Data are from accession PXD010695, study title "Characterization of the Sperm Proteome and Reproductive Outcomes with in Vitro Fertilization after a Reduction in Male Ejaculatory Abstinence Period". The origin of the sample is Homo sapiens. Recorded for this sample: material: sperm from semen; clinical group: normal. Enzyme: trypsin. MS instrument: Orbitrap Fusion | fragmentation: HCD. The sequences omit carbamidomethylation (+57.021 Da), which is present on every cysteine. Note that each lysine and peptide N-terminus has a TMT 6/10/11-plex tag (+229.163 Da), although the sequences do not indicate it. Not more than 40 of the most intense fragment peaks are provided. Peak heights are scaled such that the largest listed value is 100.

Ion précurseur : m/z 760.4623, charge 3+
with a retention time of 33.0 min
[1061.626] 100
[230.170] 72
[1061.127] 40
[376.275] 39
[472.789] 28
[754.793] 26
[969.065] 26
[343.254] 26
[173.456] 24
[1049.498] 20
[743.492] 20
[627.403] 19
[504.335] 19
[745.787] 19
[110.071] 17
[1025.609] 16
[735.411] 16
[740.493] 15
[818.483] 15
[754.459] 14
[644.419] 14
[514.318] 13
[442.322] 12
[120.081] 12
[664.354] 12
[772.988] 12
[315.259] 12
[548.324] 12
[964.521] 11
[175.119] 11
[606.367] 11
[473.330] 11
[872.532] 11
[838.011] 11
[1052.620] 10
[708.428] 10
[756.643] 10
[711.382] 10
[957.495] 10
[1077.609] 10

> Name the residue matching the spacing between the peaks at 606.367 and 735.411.
Measured gap 129.044 versus residue mass 129.043: a match to glutamate (E).

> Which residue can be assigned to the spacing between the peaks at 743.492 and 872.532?
The spacing of 129.040 matches glutamate (E), whose residue mass is 129.043.

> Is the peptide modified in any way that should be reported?
No, none to report.

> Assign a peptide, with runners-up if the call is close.
LSTLVETTLKETEK (almost certain)

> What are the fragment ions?
cleaved tag (230.170); a1 (315.259); b1 (343.254); y1 (376.275); y3 (606.367); b4 (644.419); y4 (735.411); b5 (743.492); precursor-H2O 3+ (754.459); precursor-NH3 3+ (754.793); b10 2+ (772.988); y10 2+ (818.483); b6 (872.532); y13 2+ (969.065)

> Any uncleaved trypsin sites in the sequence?
n = 1; after K10.

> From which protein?
Serine/threonine-protein phosphatase 5 (PPP5C, P53041), residues 223 to 236.